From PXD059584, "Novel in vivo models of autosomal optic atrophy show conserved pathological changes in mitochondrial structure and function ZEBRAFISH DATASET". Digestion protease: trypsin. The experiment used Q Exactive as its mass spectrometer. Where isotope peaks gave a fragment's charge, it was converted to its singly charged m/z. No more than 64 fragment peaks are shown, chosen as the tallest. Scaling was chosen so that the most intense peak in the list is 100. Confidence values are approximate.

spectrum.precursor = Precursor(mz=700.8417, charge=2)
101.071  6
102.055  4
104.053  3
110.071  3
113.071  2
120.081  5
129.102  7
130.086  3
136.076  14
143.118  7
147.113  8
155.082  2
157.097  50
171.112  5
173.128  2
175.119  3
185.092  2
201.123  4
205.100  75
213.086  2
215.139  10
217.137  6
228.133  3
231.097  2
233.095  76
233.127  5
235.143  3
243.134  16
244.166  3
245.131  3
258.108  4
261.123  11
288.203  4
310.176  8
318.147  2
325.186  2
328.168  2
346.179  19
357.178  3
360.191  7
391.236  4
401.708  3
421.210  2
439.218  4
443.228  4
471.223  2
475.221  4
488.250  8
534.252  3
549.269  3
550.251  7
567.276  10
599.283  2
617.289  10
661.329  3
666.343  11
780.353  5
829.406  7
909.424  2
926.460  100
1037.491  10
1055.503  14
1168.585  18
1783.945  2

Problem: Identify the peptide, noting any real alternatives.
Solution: TMLEPYVQEYK 99%

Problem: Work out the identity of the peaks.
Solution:
- 101.071: immonium Q
- 102.055: immonium E
- 104.053: immonium M
- 129.102: y1-H2O
- 130.086: y1-NH3
- 136.076: immonium Y
- 147.113: y1
- 205.100: a2
- 215.139: int. LE-CO
- 217.137: int. ML-CO
- 228.133: int. VQ
- 233.095: b2
- 233.127: int. PY-CO
- 243.134: int. LE
- 245.131: int. ML
- 258.108: int. QE
- 261.123: int. PY
- 310.176: y2
- 328.168: b3-H2O
- 346.179: b3
- 357.178: int. VQE
- 360.191: int. PYV
- 421.210: y3-H2O
- 439.218: y3
- 471.223: int. MLEP
- 475.221: b4
- 488.250: int. PYVQ
- 549.269: y4-H2O
- 550.251: y4-NH3
- 567.276: y4
- 617.289: int. PYVQE
- 666.343: y5
- 780.353: int. PYVQEY
- 829.406: y6
- 926.460: y7
- 1037.491: y8-H2O
- 1055.503: y8
- 1168.585: y9

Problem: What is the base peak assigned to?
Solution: At m/z 926.460 the ion is y7, which denotes the last 7 residues (PYVQEYK), charge 1+.

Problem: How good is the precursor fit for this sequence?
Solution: The calculated m/z comes out at 700.8420, for an error of -0.4 ppm.